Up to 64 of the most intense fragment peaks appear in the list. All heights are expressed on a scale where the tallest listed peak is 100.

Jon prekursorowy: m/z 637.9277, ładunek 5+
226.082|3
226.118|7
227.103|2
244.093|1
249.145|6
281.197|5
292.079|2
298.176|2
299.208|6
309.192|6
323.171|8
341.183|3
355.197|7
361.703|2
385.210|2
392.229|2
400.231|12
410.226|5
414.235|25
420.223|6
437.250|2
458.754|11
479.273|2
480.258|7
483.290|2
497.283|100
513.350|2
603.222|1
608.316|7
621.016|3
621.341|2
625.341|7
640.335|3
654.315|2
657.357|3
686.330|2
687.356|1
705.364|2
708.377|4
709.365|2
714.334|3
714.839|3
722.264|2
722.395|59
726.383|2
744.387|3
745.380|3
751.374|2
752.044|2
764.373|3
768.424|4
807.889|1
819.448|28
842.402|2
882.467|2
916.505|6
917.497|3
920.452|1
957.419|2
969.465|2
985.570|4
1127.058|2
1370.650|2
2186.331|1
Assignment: GKLDPEKPSDTSDGVSKGPLSSSPPPQPPQR
Confidence in the match: fairly high, 90%
Close rivals: none close
Modified residues: none; Elemental formula: C136H221N39O49; Share of listed intensity explained: 82%; Bond coverage: 13 of 30; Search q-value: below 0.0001; Taxon: Leishmania tarentolae; Precursor neutral mass: 3184.602 Da; Residues whose order the peaks leave open: G1-L3, P5-E6, P8-S9, D10-D13, V15-S23, P29-R31
Explained peaks:
- int(PQ), 226.118
- int(PE), 227.103
- y4²⁺, 249.145
- b3-H2O, 281.197
- int(PLS), 298.176
- b3, 299.208
- int(PPQ), 323.171
- int(PEK), 355.197
- y6²⁺, 361.703
- int(PLSS), 385.210
- y3, 400.231
- y7²⁺, 410.226
- b4, 414.235
- int(PPPQ), 420.223
- y8²⁺, 458.754
- y4-H2O, 479.273
- y4-NH3, 480.258
- y4, 497.283
- int(PSDTSD), 603.222
- y5-NH3, 608.316
- y5, 625.341
- b6, 640.335
- y6-NH3, 705.364
- b14²⁺, 714.334
- b14²⁺ isotope, 714.839
- y6, 722.395
- y22³⁺, 745.380
- b7, 768.424
- y7, 819.448
- y8, 916.505
- b23-NH3²⁺, 1127.058
- b13, 1370.650

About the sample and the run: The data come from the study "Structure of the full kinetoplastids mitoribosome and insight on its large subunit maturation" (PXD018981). Species in the dataset: Leishmania tarentolae and Trypanosoma cruzi cruzi. Proteins were subjected to digestion with trypsin. Which instrument and fragmentation? Q Exactive and HCD.